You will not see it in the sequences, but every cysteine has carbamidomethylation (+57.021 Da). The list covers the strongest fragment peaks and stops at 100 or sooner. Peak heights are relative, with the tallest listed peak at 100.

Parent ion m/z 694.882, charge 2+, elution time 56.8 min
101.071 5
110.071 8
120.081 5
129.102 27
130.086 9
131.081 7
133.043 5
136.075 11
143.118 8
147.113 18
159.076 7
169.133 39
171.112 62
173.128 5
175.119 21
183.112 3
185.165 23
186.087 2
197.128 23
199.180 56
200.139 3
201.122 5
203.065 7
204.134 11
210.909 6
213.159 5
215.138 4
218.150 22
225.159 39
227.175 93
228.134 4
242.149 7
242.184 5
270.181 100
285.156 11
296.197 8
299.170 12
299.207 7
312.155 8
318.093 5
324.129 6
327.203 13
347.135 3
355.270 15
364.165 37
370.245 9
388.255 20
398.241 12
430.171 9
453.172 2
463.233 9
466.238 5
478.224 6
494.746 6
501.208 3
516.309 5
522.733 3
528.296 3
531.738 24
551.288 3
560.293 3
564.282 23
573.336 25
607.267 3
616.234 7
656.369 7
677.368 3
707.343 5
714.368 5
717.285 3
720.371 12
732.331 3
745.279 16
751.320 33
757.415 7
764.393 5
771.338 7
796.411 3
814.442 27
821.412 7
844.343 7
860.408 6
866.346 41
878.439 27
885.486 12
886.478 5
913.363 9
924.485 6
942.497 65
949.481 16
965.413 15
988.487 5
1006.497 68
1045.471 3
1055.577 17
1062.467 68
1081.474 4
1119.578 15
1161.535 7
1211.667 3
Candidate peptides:
1. VGIIGAGTM(+15.99)GQGIAK - 0.99
Modifications: oxidation on M9 | Monoisotopic mass: 1387.7493 Da | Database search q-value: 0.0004 | Observed mass: 1387.749 Da | Stretches of unproven order: V1-I3, G12-I13
Fragment matches:
imm. Q	101.071
a2	129.102
y1-17	130.086
y1	147.113
int(GAG)	186.087
y2-18	200.139
y2-17	201.122
y2	218.150
int(IGA)	242.149
a3	242.184
b3	270.181
int(QGI)	299.170
y4-18	370.245
y4	388.255
y10-18^2	466.238
y11-18^2	494.746
y5	516.309
y12-64^2	528.296
y12-18^2	551.288
y12^2	560.293
y6	573.336
y7-64	656.369
y7	720.371
y8-64	757.415
y9-64	814.442
y8	821.412
y9	878.439
y11-64	942.497
y10	949.481
y11-18	988.487
y11	1006.497
y12-64	1055.577
y12	1119.578
Another precursor seems to contribute: YEHADEVSASDDSITVCGK (3+), giving y2 204.134, y3 364.165, b3 430.171, y4 463.233, b4 501.208, y5 564.282, b5 616.234, y6 677.368, b6 745.279, y7 764.393, b7 844.343, y10 1081.474

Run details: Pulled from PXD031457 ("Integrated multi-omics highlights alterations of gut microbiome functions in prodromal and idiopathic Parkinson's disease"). Recorded for this sample: organism: human gut metagenome; material: feces. The proteins underwent trypsin digestion. Instrument for these spectra: Q Exactive HF.